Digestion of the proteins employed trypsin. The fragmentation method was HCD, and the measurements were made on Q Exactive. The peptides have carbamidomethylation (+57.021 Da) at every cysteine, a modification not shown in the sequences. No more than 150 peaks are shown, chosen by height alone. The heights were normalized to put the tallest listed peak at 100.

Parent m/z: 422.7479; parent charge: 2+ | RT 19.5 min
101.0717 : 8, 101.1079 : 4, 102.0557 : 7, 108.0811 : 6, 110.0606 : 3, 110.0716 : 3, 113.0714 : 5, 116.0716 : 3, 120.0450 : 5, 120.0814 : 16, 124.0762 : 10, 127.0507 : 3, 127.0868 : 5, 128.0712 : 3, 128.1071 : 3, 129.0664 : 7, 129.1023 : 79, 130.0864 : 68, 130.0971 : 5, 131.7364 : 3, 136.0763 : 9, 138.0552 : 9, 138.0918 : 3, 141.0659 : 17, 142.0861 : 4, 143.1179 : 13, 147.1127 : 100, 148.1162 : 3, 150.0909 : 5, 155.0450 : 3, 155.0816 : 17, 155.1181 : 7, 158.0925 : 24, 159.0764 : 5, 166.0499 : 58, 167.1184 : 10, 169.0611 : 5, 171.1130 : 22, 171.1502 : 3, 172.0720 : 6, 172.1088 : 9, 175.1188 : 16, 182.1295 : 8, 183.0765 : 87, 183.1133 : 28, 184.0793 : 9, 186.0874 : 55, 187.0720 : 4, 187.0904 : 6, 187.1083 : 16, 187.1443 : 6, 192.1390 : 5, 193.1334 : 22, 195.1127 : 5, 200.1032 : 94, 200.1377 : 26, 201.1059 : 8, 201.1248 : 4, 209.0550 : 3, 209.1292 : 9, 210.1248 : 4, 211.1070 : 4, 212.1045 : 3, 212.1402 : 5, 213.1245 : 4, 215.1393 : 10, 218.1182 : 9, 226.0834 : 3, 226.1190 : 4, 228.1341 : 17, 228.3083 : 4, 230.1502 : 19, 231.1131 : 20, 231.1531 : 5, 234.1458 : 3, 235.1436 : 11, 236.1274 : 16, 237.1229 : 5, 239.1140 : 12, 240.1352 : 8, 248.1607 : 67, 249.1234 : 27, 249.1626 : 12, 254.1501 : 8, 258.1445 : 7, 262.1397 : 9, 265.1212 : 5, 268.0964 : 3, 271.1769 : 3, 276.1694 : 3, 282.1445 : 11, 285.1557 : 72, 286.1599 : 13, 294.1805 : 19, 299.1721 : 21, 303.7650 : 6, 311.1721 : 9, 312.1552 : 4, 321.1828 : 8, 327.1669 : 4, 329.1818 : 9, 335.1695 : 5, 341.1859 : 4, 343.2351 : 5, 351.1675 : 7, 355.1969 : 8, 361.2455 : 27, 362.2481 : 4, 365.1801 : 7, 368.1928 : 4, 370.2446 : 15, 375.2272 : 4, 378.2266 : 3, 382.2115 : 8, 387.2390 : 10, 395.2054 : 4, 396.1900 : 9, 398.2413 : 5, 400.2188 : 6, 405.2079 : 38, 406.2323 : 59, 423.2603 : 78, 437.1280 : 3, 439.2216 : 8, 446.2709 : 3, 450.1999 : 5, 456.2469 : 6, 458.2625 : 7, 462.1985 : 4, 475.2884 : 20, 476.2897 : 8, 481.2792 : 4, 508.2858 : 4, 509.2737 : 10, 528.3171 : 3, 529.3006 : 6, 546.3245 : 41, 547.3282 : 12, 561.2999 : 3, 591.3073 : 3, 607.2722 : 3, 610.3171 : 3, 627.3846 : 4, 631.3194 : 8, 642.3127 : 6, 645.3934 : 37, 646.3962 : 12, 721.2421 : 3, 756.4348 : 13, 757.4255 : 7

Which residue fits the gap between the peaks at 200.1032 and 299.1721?
Difference 99.0689, in line with valine (V) (residue mass 99.0684).

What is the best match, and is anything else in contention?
{"AQVANLTK": "very strong, 99%"}

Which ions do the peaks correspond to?
147.1127 is y1; 200.1032 is b2; 183.0765 is b2-NH3; 129.1023 is y1-H2O; 285.1557 is internal-VAN; 130.0864 is y1-NH3; 248.1607 is y2; 546.3245 is y5; 645.3934 is y6; 361.2455 is y3; 299.1721 is b3; 475.2884 is y4; 230.1502 is y2-H2O; 286.1599 is internal-VAN isotope; 249.1626 is y2 isotope; 646.3962 is y6 isotope; 547.3282 is y5 isotope; 282.1445 is b3-NH3; 311.1721 is internal-NLT-H2O; 172.1088 is a2; 329.1818 is internal-NLT; 184.0793 is b2-NH3 isotope; 101.0717 is Q immonium; 476.2897 is y4 isotope; 201.1059 is b2 isotope; 458.2625 is y4-NH3; 400.2188 is internal-ANLT; 529.3006 is y5-NH3; 231.1531 is y2-H2O isotope; 398.2413 is internal-VANL; 343.2351 is y3-H2O; 362.2481 is y3 isotope; 101.1079 is K immonium; 627.3846 is y6-H2O; 271.1769 is a3; 378.2266 is y7-H2O^2; 528.3171 is y5-H2O; 148.1162 is y1 isotope

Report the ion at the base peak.
The identity of the m/z 147.1127 peak is y1: the last residue (K), charge 1+.

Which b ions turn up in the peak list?
b2 and b3.